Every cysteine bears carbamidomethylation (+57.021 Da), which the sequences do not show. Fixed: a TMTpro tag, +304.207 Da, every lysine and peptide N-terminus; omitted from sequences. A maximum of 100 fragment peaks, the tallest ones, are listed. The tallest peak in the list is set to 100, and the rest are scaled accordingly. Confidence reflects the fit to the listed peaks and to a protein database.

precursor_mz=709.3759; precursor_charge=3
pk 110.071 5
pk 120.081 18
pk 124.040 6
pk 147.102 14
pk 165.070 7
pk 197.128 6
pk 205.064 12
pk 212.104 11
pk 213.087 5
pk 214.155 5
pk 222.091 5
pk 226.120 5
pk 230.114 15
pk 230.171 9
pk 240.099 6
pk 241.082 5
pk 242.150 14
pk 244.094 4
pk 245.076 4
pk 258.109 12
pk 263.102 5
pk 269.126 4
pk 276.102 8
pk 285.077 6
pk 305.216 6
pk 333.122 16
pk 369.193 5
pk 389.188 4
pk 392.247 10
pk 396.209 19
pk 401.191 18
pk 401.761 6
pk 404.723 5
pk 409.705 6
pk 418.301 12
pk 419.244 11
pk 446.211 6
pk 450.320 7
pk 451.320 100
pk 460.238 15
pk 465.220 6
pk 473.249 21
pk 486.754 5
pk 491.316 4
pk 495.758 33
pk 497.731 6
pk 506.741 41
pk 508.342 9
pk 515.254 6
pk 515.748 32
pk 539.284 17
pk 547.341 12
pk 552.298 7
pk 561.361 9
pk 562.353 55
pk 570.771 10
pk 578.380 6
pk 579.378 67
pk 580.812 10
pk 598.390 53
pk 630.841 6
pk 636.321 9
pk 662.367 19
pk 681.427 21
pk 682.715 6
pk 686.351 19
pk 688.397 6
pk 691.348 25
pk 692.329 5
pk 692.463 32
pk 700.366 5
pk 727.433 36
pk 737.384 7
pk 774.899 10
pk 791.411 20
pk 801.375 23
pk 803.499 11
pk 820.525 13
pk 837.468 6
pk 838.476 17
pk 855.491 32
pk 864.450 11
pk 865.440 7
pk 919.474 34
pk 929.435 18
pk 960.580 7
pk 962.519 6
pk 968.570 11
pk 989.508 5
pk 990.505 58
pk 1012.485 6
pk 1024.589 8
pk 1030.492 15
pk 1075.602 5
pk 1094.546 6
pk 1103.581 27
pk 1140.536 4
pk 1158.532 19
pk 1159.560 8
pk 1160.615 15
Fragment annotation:
| m/z | ion |
|---|---|
| 120.081 | imm. F |
| 305.216 | tag ion |
| 392.247 | b1 |
| 419.244 | y4-H2O(2+) |
| 451.320 | y1 |
| 539.284 | b2 |
| 598.390 | y2 |
| 686.351 | b3 |
| 727.433 | y3 |
| 737.384 | b4-CH4SO |
| 801.375 | b4 |
| 837.468 | y4-H2O |
| 855.491 | y4 |
| 865.440 | b5-CH4SO |
| 929.435 | b5 |
| 968.570 | y5 |
| 1012.485 | b6-H2O |
| 1030.492 | b6 |
| 1094.546 | b7-CH4SO |
| 1140.536 | b7-H2O |
| 1158.532 | b7 |
Candidate: SM(ox)FDQTQIQEFK - 0.99
Formula: C82[13C]14H150N18[15N]4O29S
Mass error: +2.2 ppm
Backbone bonds with an ion: 11 of 11
Source protein: Myosin regulatory light chain 11 (MYL11, Q96A32)
Position in protein: 20-31
Taxon: Homo sapiens
Measured neutral mass: 2125.106 Da
Cleavage: one end was not made by the enzyme

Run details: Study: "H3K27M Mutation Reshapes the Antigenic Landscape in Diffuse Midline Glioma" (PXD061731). The sample was prepared from Homo sapiens. The sample: strain: BT245; material: cells; genotype: H3K27M mutant (parental); health: diffuse midline glioma, H3K27-altered; treatment: untreated; medium: tumour stem medium; extract: HLA class I immunoprecipitation (W6/32). The sample was digested using trypsin. The instrument in this experiment was Orbitrap Exploris 480; ions were fragmented by HCD.